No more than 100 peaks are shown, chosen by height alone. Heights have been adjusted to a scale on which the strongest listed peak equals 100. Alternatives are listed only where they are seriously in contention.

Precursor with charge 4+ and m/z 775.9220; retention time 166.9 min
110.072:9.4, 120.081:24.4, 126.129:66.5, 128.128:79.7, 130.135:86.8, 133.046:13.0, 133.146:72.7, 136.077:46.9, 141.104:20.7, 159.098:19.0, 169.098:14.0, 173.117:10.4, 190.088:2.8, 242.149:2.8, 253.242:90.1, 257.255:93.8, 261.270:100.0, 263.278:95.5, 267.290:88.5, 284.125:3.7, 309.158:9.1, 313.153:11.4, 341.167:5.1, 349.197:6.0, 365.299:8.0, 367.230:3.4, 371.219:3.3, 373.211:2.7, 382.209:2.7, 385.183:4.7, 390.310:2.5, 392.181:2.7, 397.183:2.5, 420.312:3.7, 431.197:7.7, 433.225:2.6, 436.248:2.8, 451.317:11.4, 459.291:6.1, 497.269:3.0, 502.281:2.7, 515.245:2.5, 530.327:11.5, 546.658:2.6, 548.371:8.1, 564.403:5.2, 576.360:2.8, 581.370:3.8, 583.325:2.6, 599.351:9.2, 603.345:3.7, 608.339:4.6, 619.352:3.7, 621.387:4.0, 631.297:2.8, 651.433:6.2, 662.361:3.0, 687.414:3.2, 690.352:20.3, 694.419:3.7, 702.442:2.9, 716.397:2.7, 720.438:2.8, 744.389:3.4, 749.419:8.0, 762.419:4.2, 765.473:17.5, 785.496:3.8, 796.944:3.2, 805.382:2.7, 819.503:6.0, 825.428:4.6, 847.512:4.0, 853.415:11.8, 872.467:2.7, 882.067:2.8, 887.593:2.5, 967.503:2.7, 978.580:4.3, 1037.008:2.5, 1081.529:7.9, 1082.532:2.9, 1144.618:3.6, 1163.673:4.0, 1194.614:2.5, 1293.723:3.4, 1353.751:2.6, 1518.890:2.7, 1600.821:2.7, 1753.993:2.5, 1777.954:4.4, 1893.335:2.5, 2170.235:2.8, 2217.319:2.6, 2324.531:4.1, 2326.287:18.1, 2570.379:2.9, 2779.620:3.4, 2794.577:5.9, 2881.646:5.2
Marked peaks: y1 +K(tmtpro) 451.317, y2 +I 564.403, y3 +S 651.433, y4 +N 765.473, y6 +NV 978.580, y8 +QG 1163.673, b2 +(tmtpro)-PG 459.291, b3 +A 530.327, b4 +C(cam) 690.352, b5 +Y 853.415, b7 +ID 1081.529, b8 +I 1194.614, y5-17 847.512, a4 662.361, a5 825.428, immonium F 120.081, immonium Y 136.077, tag reporter 126.129, tag reporter 128.128, tag reporter 130.135, tag reporter 133.146, b7 M+1 1082.532
Call: (tmtpro)-PGAC(cam)YIDIPADFVTLQGNVNSIK(tmtpro) (confident)
Mods: a TMTpro tag on the N-terminus, carbamidomethylation on C4 and a TMTpro tag on K23
Chemical formula: C127[13C]14H224N30[15N]4O41S
Order not shown by the fragments: P1-G2, I6-D7, P9-L15, Q16-G17, N18-V19

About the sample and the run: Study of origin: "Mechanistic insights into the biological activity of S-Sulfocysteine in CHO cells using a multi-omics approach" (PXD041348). Species: Cricetulus griseus. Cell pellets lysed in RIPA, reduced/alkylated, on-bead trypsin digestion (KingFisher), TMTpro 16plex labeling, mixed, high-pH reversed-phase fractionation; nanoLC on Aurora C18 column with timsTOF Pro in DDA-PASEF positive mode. The sample: run type: fraction series; strain: CHO-K1 GS; material: cells; extract: tryptic peptides, high pH reversed-phase fraction; fraction: fraction 4. Digestion enzyme: trypsin. Instrument of acquisition: timsTOF Pro.